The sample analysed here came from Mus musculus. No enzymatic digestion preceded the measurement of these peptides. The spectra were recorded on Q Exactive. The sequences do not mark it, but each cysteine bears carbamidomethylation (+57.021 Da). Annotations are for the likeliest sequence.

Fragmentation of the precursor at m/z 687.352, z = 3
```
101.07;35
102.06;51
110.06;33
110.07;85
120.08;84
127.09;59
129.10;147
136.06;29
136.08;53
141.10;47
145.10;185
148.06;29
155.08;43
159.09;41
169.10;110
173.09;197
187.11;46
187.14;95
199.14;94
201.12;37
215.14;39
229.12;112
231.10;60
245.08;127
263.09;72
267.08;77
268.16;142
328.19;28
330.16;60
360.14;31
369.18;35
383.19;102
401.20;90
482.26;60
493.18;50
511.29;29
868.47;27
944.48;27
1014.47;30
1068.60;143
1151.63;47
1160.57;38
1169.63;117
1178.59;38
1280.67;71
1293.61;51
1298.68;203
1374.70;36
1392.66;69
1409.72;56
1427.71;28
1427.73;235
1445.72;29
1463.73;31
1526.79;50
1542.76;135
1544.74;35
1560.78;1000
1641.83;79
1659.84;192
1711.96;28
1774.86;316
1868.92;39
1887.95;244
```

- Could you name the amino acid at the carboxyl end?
  Aspartate [D].

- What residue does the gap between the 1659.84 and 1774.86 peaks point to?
  Observed 115.02, residue mass 115.03, matched to aspartate (D).

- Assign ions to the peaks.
  * 263.09 = y2
* 493.18 = y4
* 1178.59 = y10
* 1293.61 = y11
* 1560.78 = y14
* 1659.84 = y15
* 1774.86 = y16
* 1887.95 = y17
* 944.48 = y17(2+)
* 173.09 = b2
* 401.20 = b4
* 245.08 = y2-H2O
* 1160.57 = y10-H2O
* 1542.76 = y14-H2O
* 1641.83 = y15-H2O
* 155.08 = b2-H2O
* 268.16 = b3-H2O
* 383.19 = b4-H2O
* 482.26 = b5-H2O
* 145.10 = a2
* 141.10 = int(PA-CO)
* 169.10 = int(PA)
* 187.14 = int(TI-CO)
* 201.12 = int(TV)
* 215.14 = int(TI)
* 229.12 = int(ID)
* 231.10 = int(TE)
* 328.19 = int(IDV)
* 330.16 = int(TID)
* 360.14 = int(TEE)
* 511.29 = int(PAVDK)
* 101.07 = Imm-Q
* 102.06 = Imm-E

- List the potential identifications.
  ATIDVPAVDKTKQTVTEED 99%

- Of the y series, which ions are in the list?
  y2, y4, y10, y11, y14, y15, y16 and y17.

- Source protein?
  Bile salt-activated lipase (Cel, Q64285), residues 345 to 363.

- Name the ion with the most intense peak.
  m/z 1560.78, ion y14, the last 14 residues (PAVDKTKQTVTEED), charge 1+.